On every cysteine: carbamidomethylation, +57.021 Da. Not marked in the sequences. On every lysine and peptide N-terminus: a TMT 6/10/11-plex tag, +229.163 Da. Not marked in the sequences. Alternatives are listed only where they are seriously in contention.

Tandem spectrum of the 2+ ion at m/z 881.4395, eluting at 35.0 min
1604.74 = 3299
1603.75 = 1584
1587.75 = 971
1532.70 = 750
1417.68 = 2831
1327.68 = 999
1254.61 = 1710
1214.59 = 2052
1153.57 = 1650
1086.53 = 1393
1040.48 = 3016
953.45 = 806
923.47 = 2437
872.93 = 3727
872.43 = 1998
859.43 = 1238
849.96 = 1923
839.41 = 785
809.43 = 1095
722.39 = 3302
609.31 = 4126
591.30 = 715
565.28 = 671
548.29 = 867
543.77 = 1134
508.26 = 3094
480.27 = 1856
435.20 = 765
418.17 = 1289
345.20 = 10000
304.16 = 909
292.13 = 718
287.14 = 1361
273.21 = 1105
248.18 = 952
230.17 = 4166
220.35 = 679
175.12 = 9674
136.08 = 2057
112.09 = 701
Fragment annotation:
175.12 y1 +R
304.16 y2 +E
435.20 y3 +M
548.29 y4 +L
839.41 y6 +YQ
953.45 y7 +N
1040.48 y8 +S
1153.57 y9 +I
1254.61 y10 +T
1417.68 y11 +Y
345.20 b1 +D
508.26 b2 +Y
609.31 b3 +T
722.39 b4 +I
809.43 b5 +S
923.47 b6 +N
1086.53 b7 +Y
1214.59 b8 +Q
1327.68 b9 +L
1587.75 b11 +ME
287.14 y2-17
418.17 y3-17
591.30 b3-18
480.27 a2
872.43 p-18^2+
872.93 p-17^2+
292.13 int. YQ
112.09 immonium R-17
136.08 immonium Y
230.17 cleaved tag
Best match: DYTISNYQLMER - 0.99
Mods: only the fixed ones
Error: +2.2 ppm
Share of listed intensity explained: 84%
Cleavages seen: 11 of 11
Precursor neutral mass: 1760.864 Da
Order taken from the database: none

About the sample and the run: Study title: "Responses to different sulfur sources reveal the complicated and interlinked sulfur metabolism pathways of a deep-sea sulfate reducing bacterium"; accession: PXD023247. Organism(s): Oceanidesulfovibrio marinus. Experimental condition: run type: fraction series; strain: CS1; material: cells. Digestion enzyme: trypsin. Instrument and fragmentation method: Q Exactive Plus, HCD.